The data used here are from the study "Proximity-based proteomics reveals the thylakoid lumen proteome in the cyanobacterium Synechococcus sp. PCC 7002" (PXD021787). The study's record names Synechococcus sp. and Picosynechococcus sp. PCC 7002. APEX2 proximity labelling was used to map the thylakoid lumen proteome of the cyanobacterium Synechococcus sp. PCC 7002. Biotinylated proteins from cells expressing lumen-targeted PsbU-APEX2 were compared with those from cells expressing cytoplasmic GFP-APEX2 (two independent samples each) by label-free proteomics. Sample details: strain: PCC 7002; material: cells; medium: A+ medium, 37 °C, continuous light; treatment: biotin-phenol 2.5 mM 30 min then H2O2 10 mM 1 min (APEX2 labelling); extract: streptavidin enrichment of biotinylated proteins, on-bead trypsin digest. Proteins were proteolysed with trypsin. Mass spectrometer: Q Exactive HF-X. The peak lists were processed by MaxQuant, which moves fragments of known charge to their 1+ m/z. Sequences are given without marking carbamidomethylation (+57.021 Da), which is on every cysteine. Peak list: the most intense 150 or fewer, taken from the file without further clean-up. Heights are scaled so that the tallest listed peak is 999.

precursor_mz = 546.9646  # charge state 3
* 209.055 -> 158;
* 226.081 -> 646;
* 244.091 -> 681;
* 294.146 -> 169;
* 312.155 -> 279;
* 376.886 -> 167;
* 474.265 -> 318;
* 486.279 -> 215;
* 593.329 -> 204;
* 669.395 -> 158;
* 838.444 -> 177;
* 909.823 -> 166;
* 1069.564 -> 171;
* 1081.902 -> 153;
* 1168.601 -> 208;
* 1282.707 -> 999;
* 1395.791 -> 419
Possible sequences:
1. ENLPVDLIRDEVAR (strong, 90%)
Modified residues: none | Theoretical neutral mass: 1637.8737 Da | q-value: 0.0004 | Protein: Phosphomethylpyrimidine synthase (thiC, B1XIG4)
Matched peaks: b2-H2O at 226.081; b2 at 244.091; PVD internal at 312.155; y4 at 474.265; y8^2 at 486.279; y10^2 at 593.329; y9-NH3 at 1069.564; y11 at 1282.707; y12 at 1395.791